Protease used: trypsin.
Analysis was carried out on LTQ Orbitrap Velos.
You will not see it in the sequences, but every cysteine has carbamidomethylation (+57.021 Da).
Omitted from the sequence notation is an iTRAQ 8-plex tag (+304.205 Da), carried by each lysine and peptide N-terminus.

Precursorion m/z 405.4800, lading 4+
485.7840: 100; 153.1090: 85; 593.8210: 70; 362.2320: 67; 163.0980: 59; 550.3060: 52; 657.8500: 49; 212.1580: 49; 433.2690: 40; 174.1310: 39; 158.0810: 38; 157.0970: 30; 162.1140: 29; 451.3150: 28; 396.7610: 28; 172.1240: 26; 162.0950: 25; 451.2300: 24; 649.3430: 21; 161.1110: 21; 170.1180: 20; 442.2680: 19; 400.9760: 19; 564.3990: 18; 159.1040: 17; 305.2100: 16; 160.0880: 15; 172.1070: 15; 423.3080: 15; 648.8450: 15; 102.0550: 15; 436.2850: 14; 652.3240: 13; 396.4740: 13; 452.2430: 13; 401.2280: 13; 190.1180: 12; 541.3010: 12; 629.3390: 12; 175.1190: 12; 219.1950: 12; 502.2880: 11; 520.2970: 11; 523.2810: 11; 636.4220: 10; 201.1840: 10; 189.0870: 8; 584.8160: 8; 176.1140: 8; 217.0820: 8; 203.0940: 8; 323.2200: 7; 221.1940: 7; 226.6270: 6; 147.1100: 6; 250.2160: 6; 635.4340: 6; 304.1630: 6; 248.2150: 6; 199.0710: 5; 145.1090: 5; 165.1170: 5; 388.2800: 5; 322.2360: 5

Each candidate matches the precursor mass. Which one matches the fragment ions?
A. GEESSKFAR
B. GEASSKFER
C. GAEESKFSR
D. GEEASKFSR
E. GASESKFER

E fits best. For the b and y ions, the match counts are 3 for A, 8 for B, 5 for C, 3 for D and 12 for E.

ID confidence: 0.99
Fragment matches: immonium E at 102.0550, y1+ at 175.1190, y2+ at 304.1630, cleaved tag at 305.2100, b1+ at 362.2320, parent-H2O++++ at 400.9760, parent-NH3++++ at 401.2280, b2+ at 433.2690, y4++ at 442.2680, y3+ at 451.2300, y5++ at 485.7840, b3-H2O+ at 502.2880, b3+ at 520.2970, y6-H2O++ at 541.3010, y6++ at 550.3060, y7-H2O++ at 584.8160, y7++ at 593.8210, y8++ at 629.3390, b4+ at 649.3430